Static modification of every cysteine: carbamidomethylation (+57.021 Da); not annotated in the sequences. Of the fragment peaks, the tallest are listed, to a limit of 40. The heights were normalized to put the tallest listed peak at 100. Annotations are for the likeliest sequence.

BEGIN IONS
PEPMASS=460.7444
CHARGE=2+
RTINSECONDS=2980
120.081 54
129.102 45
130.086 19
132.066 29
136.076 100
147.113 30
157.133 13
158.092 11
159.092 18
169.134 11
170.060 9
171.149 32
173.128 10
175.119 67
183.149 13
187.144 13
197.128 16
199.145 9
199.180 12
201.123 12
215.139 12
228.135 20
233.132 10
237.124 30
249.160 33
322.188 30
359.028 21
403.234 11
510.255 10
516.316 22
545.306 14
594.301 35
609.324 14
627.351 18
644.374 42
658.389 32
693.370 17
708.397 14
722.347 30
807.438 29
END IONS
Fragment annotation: 120.081: imm F | 158.092: y1-NH3 | 171.149: a2 | 175.119: y1 | 199.145: b2 | 322.188: y2 | 722.347: y6
Candidate: VVGDIDFR - very likely, 90%
Modifications: none
Molecular formula: C41H65N11O13
Monoisotopic mass: 919.4763 Da
Error: -2.3 ppm
Share of listed intensity explained: 24%
Backbone bonds with an ion: 3 of 7
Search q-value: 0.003
Precursor neutral mass: 919.474 Da
Stretches of unproven order: G3-D6

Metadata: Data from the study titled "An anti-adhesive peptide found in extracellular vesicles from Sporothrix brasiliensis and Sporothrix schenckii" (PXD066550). Sample species: Sporothrix sp. Digestion protease: trypsin. How were the spectra acquired? On Orbitrap Exploris 480, using HCD.